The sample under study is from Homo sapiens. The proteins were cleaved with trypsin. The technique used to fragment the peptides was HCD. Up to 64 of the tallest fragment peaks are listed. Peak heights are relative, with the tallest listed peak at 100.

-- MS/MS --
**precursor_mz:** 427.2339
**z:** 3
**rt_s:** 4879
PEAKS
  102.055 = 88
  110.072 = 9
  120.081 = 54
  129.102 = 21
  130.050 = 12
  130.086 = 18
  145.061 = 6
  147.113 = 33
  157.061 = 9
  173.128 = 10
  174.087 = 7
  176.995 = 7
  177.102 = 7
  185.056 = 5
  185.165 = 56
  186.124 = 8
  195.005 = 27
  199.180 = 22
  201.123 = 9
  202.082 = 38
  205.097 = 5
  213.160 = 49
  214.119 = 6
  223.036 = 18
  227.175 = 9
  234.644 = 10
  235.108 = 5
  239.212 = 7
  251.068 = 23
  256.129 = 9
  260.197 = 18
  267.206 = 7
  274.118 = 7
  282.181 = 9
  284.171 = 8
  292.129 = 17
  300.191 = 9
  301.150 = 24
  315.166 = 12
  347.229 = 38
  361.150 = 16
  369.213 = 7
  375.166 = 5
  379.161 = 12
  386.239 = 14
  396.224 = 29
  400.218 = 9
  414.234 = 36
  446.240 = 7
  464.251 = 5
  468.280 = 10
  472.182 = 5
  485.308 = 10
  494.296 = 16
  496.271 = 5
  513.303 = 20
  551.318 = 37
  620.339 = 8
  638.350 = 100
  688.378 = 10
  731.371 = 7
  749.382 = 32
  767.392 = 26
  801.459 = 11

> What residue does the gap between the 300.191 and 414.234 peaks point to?
Spacing 114.043 -> asparagine (N), residue mass 114.043.

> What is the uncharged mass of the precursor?
Using (m/z − 1.00728) × 3, the mass is 1278.680 Da.

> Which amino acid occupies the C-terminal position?
K = lysine.

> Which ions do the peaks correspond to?
y1 +K at 147.113 | y2 +L at 260.197 | y3 +S at 347.229 | y4 +F at 494.296 | y5 +G at 551.318 | y6 +S at 638.350 | y7 +E at 767.392 | b2 +VL at 213.160 | b3 +S at 300.191 | b4 +N at 414.234 | b5 +V at 513.303 | y1-H2O at 129.102 | y1-NH3 at 130.086 | y6-H2O at 620.339 | y7-H2O at 749.382 | b3-H2O at 282.181 | b4-H2O at 396.224 | a2 at 185.165 | a4 at 386.239 | a5 at 485.308 | SG internal at 145.061 | LS-CO internal at 173.128 | SN-CO internal at 174.087 | GF-CO internal at 177.102 | NV-CO internal at 186.124 | LS internal at 201.123 | SN internal at 202.082 | GF internal at 205.097 | NV internal at 214.119 | FS internal at 235.108 | SGF-H2O internal at 274.118 | SGF internal at 292.129 | SNV internal at 301.150 | LSN internal at 315.166 | SGFS internal at 379.161 | E immonium at 102.055 | F immonium at 120.081

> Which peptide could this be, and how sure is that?
VLSNVESGFSLK - 99%

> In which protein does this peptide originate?
Plasma kallikrein (KLKB1, P03952), residues 181 to 192.